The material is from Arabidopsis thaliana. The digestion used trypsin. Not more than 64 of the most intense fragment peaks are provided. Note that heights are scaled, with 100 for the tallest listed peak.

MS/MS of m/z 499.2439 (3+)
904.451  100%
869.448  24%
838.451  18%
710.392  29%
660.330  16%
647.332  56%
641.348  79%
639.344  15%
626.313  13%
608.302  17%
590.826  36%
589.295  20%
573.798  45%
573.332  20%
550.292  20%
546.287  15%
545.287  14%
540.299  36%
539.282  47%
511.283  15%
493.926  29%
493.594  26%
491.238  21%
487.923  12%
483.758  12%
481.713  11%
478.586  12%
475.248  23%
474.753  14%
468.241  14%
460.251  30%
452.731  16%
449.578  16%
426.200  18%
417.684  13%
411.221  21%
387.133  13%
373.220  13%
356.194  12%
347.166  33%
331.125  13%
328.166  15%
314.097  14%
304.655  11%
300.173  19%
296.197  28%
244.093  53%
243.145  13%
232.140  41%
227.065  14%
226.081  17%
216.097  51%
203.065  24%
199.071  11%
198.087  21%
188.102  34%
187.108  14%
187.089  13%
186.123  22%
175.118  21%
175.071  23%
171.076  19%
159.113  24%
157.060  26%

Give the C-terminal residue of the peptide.
R, arginine.

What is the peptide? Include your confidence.
#1 SDFGGKPFASETPR (0.99)

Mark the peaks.
- 175.071: a2
- 175.118: y1
- 203.065: b2
- 243.145: internal GGK
- 356.194: y3-NH3
- 373.220: y3
- 452.731: y8 2+
- 545.287: y10 2+
- 573.798: y11 2+
- 589.295: y5
- 647.332: y12 2+
- 660.330: y6
- 904.451: y8